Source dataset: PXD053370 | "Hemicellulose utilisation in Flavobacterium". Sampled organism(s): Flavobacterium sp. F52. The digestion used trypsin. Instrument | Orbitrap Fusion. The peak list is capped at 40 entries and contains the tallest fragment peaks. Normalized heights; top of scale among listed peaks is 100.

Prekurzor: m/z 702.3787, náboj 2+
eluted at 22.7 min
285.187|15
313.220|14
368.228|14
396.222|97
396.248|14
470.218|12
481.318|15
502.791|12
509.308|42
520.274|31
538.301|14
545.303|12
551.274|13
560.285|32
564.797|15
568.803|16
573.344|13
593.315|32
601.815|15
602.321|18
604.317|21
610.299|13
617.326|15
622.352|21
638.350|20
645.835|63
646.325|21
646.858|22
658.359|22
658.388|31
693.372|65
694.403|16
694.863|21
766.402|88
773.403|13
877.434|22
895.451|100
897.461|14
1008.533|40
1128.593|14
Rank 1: [Delta:H(2)C(2)]-LGAQLEGSKEFAK (prob. 75%) or anything else (prob. 25%)
Measured neutral mass: 1402.743 Da
Peak labels: 895.45 = y(8)+, 396.22 = b(4)+, 766.40 = y(7)+, 693.37 = p-H2O++, 509.31 = b(5)+, 1008.53 = y(9)+, 560.29 = y(10)-NH3++, 520.27 = b(10)++, 877.43 = y(8)-H2O+, 622.35 = y(5)+, 604.32 = y(11)++, 638.35 = b(6)+, 568.80 = y(10)++, 368.23 = a(4)+